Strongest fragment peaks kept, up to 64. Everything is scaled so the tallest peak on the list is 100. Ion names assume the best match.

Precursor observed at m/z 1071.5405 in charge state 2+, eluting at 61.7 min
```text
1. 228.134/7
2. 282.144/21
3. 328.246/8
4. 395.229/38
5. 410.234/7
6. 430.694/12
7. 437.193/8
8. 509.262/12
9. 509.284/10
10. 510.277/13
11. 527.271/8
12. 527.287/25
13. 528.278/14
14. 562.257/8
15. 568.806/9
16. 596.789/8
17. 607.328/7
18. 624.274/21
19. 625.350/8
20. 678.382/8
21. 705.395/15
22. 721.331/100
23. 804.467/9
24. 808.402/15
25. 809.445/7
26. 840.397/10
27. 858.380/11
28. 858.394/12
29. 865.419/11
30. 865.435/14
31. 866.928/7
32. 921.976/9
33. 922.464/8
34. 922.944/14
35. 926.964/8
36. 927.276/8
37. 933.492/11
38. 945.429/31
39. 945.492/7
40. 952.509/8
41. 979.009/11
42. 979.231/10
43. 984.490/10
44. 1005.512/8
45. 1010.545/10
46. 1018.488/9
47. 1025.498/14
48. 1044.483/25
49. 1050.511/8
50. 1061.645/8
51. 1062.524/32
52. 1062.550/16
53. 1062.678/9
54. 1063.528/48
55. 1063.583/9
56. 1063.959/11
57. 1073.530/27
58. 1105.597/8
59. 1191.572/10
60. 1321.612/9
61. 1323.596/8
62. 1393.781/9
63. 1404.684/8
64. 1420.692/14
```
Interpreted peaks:
228.134  int. LN
282.144  b2-H2O
395.229  b3-H2O
509.262  b4-H2O
527.287  b4
624.274  y5
705.395  b6-H2O
721.331  y6
804.467  b7-H2O
808.402  y14 2+
840.397  y7-H2O
858.394  y7
865.419  y15 2+
921.976  y16 2+
933.492  b8-H2O
945.429  y8
984.490  b17 2+
1044.483  y9
1062.524  p-H2O 2+
1191.572  y10
Sequence: [+57.0215]-ELLNPVVEFVSHPSTTC[+57.0215]R (45%) or E[+57.0215]LLNPVVEFVSHPSTTC[+57.0215]R (15%)
Positional isomers that this scan does not fully resolve.
Observed mass: 2141.066 Da

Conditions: The analysed material came from Homo sapiens. The study asks which C-terminal tail residues of glucagon-family class B1 GPCRs (GCGR, GIPR, GLP-1R) become phosphorylated after agonist stimulation. In this bottom-up dataset, HEK293-derived cells transiently expressing FLAG-tagged GCGR or GIPR were stimulated for 10 min with 1 µM native peptide agonist or DMSO vehicle. In a further GCGR experiment, cells were treated with a biotinylated agonist or antagonist and the receptor was enriched on streptavidin. Receptors were immunoprecipitated or enriched and digested with trypsin for phosphopeptide quantification. Digested with trypsin.